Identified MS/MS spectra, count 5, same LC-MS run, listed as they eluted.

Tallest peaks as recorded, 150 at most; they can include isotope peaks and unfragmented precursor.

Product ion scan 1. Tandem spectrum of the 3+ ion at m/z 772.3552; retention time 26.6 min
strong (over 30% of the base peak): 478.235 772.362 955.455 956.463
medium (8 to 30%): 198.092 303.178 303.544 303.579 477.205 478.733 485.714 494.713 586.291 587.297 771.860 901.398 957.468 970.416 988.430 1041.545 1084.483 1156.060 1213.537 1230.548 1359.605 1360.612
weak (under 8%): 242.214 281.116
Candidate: QREEETQSLEEPGSQGPEQR via the M+1 peak
Assignment confidence: 0.90
Mods: none
Elemental formula: C92H148N30O40
Theoretical neutral mass: 2313.0469 Da
Ions assigned:
- 303.178: y2
- 586.291: y5
- 955.455: y9
- 478.235: y9 2+
- 1084.483: y10
- 1213.537: y11
- 901.398: b7
- 988.430: b8
- 494.713: b8 2+
- 1230.548: b10
- 1359.605: b11
- 970.416: b8-H2O
- 485.714: b8-H2O 2+
- 478.733: y9 2+ isotope
- 587.297: y5 isotope
- 956.463: y9 isotope
- 957.468: y9 2nd isotope
- 1360.612: b11 isotope

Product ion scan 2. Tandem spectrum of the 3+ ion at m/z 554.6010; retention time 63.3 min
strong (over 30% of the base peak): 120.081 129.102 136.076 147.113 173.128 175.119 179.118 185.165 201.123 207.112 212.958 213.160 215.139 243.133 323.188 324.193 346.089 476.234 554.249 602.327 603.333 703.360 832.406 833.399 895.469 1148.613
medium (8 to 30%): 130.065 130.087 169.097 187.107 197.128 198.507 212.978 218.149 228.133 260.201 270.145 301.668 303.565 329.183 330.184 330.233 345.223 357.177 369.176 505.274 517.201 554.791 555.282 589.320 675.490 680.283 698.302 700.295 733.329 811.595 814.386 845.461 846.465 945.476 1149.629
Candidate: VDDDLGTIENLEEAK via the M+1 peak
Assignment confidence: 0.99
Mods: none
Elemental formula: C69H113N17O30
Theoretical neutral mass: 1659.7839 Da
Ions assigned:
- 147.113: y1
- 218.149: y2
- 476.234: y4
- 589.320: y5
- 703.360: y6
- 832.406: y7
- 945.476: y8
- 129.102: y1-H2O
- 130.087: y1-NH3
- 201.123: y2-NH3
- 329.183: y3-H2O
- 814.386: y7-H2O
- 698.302: b7-H2O
- 187.107: a2
- 346.089: internal-DDD
- 357.177: internal-IEN

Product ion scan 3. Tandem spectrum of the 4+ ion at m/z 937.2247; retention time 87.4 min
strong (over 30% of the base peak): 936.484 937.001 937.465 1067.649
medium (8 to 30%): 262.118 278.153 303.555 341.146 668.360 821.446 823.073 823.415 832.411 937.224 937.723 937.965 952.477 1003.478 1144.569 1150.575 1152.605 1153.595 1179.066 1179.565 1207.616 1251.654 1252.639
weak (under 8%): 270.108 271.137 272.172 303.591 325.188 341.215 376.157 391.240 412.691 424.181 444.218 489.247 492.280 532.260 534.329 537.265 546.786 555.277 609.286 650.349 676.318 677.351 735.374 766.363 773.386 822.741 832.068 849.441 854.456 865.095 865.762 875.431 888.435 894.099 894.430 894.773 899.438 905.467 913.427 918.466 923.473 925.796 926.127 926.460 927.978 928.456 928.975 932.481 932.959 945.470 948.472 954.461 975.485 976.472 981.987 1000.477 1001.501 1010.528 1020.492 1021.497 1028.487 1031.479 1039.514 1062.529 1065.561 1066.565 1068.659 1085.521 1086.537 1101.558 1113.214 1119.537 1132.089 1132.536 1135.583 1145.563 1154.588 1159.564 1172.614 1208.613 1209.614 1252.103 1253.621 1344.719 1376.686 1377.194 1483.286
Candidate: VMLDKWEELVSQDSHLEIFGHVSLMTLDTIMK via the M+1 peak
Assignment confidence: 0.99
Mods: none
Elemental formula: C167H266N40O51S3
Theoretical neutral mass: 3743.8613 Da
Ions assigned:
- 278.153: y2
- 391.240: y3
- 492.280: y4
- 821.446: y7
- 952.477: y8
- 1065.561: y9
- 1152.605: y10
- 1251.654: y11
- 905.467: y24 3+
- 948.472: y25 3+
- 773.386: b6
- 1031.479: b8
- 1144.569: b9
- 899.438: b15 2+
- 1020.492: b17 2+
- 1150.575: b19 2+
- 1179.066: b20 2+
- 832.068: b21 3+
- 865.095: b22 3+
- 894.099: b23 3+
- 975.485: b25 3+
- 1135.583: y10-NH3
- 932.481: prec-H2O 4+
- 894.430: b23 3+ isotope
- 894.773: b23 3+ 2nd isotope
- 1066.565: y9 isotope
- 1145.563: b9 isotope
- 1179.565: b20 2+ isotope

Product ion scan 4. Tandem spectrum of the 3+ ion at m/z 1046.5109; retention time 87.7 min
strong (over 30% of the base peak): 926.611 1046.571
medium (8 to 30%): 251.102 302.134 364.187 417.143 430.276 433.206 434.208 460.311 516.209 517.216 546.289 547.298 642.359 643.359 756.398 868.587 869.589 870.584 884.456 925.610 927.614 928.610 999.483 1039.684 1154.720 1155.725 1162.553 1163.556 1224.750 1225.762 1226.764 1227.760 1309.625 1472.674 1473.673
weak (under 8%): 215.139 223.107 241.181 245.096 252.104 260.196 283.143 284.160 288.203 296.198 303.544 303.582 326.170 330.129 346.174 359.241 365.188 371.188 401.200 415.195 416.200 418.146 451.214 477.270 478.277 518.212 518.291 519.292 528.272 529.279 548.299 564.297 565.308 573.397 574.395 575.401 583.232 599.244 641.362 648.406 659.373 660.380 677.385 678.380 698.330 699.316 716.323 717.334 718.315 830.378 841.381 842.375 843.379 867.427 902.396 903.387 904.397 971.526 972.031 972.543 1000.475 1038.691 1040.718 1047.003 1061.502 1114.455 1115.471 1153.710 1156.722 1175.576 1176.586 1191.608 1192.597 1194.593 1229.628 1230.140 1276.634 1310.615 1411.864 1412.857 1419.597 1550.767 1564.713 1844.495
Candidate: SVDVTN(deam)TTFLLMAASIYFYDQNPDAALR
Assignment confidence: 0.85
Could also be: SVDVTNTTFLLMAASIYFYDQNPDAALR via the M+1 peak (0.05)
Deamidation and a 13C precursor both add about 1 Da.
Mods: deamidation on N6
Elemental formula: C141H213N33O46S
Theoretical neutral mass: 3136.5063 Da
Ions assigned for the leading candidate:
- 288.203: y2
- 359.241: y3
- 430.276: y4
- 642.359: y6
- 756.398: y7
- 884.456: y8
- 999.483: y9
- 1162.553: y10
- 1309.625: y11
- 1472.674: y12
- 302.134: b3
- 401.200: b4
- 718.315: b7
- 1192.597: b11
- 528.272: y5-NH3
- 867.427: y8-NH3
- 1061.502: b10-H2O
- 1175.576: b11-NH3
- 346.174: internal-SIY-H2O
- 364.187: internal-SIY
- 365.188: internal-SIY isotope
- 643.359: y6 isotope
- 1163.556: y10 isotope
- 1176.586: b11-NH3 isotope
- 1473.673: y12 isotope

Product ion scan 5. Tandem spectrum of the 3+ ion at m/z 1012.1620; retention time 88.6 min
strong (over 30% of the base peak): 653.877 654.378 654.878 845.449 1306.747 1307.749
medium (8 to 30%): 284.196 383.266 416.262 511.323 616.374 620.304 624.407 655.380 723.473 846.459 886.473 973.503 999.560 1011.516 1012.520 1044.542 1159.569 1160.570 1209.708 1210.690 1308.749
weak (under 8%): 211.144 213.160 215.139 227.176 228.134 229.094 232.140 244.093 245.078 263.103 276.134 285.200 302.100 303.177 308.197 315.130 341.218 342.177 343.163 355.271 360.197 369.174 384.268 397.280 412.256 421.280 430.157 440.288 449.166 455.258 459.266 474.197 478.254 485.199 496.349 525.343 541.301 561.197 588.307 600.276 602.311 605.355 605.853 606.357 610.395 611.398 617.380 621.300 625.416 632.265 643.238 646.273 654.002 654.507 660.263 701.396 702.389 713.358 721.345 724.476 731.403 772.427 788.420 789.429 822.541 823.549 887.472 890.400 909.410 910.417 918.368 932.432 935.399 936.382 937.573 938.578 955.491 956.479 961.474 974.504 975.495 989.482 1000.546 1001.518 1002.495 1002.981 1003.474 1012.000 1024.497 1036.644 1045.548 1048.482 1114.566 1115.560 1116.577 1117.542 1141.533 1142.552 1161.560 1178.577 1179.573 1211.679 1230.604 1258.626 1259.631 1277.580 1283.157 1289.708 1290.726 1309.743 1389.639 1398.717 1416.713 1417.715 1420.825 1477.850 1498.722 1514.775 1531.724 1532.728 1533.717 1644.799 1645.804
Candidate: NAEDMVQFINNILDGTVDAQGGDSILQR via the M+1 peak
Assignment confidence: 0.98
Mods: none
Elemental formula: C127H205N37O47S
Theoretical neutral mass: 3032.4509 Da
Ions assigned:
- 303.177: y2
- 416.262: y3
- 616.374: y5
- 731.403: y6
- 788.420: y7
- 845.449: y8
- 973.503: y9
- 1044.542: y10
- 1159.569: y11
- 1258.626: y12
- 1416.713: y14
- 1531.724: y15
- 1644.799: y16
- 315.130: b3
- 430.157: b4
- 561.197: b5
- 660.263: b6
- 935.399: b8
- 1048.482: b9
- 1389.639: b12
- 955.491: y9-H2O
- 956.479: y9-NH3
- 478.254: y9-H2O 2+
- 1142.552: y11-NH3
- 1398.717: y14-H2O
- 1114.566: y21-H2O 2+
- 1178.577: y22-H2O 2+
- 643.238: b6-NH3
- 918.368: b8-NH3
- 341.218: internal-NIL
- 342.177: internal-INN
- 455.258: internal-INNI
- 617.380: y5 isotope
- 789.429: y7 isotope
- 846.459: y8 isotope
- 974.504: y9 isotope
- 1045.548: y10 isotope
- 1160.570: y11 isotope
- 1259.631: y12 isotope
- 1417.715: y14 isotope
- 1532.728: y15 isotope
- 1645.804: y16 isotope

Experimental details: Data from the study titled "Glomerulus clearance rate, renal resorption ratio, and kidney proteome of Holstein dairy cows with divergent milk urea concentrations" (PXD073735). Sample species: Bos taurus. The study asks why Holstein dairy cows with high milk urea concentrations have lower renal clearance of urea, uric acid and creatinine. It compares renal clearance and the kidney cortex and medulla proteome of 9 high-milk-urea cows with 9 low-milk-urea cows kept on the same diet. Conditions of this sample: strain: German Holstein; material: kidney cortex and medulla; medium: total mixed ration, 15% crude protein. Digestion protease: trypsin. Mass spectrometer used: Q Exactive HF.